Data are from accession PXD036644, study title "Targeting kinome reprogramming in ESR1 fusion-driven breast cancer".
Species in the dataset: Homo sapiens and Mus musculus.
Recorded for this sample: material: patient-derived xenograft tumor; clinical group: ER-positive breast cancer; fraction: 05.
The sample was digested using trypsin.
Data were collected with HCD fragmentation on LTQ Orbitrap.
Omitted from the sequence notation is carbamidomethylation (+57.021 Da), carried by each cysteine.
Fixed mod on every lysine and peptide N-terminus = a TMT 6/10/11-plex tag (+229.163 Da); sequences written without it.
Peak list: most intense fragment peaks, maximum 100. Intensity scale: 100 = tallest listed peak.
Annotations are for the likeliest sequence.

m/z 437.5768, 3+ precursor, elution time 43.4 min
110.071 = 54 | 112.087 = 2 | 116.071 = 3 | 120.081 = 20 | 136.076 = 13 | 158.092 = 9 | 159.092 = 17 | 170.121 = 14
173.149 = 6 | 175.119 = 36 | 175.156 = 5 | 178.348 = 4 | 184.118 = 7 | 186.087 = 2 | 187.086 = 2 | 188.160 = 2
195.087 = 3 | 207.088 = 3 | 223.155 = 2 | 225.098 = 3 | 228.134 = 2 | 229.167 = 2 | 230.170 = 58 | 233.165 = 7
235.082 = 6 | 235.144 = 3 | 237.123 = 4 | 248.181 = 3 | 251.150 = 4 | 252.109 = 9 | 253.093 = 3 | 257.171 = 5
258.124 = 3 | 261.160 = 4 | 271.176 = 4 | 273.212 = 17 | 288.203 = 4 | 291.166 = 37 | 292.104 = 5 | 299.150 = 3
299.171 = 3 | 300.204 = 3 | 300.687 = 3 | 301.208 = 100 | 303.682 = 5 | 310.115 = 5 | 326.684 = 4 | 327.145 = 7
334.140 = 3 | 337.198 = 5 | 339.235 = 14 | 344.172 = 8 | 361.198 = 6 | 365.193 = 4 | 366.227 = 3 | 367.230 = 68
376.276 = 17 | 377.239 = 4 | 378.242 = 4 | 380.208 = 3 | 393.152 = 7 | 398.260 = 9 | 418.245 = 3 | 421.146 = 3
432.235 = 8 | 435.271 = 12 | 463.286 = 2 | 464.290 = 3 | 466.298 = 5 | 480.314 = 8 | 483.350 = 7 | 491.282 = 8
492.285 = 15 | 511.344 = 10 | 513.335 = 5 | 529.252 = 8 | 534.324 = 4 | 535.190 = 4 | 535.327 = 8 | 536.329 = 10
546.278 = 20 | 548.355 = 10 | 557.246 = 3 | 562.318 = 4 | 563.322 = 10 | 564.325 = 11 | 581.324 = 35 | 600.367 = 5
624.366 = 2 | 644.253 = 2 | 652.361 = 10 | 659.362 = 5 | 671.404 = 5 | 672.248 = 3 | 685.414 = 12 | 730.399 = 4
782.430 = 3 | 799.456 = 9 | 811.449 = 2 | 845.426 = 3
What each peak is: 175.119 -> y1 | 361.198 -> y2 | 432.235 -> y3 | 546.278 -> y4 | 659.362 -> y5 | 730.399 -> y6 | 845.426 -> y7 | 367.230 -> b1 | 184.118 -> b1²⁺ | 466.298 -> b2 | 581.324 -> b3 | 291.166 -> b3²⁺ | 652.361 -> b4 | 326.684 -> b4²⁺ | 158.092 -> y1-NH3 | 344.172 -> y2-NH3 | 529.252 -> y4-NH3 | 339.235 -> a1 | 624.366 -> a4 | 299.171 -> internal ALN | 110.071 -> immonium H | 112.087 -> immonium R-NH3 | 159.092 -> immonium W | 230.170 -> tag ion
First choice: HVDALNAWR
Match confidence: 99%
Could also be: -
Formula: C56[13C]4H92N17[15N]O15 | Precursor mass error: -0.6 ppm | Intensity explained: 44% | Bonds covered: 8 of 8 | Residues the ladder does not order: none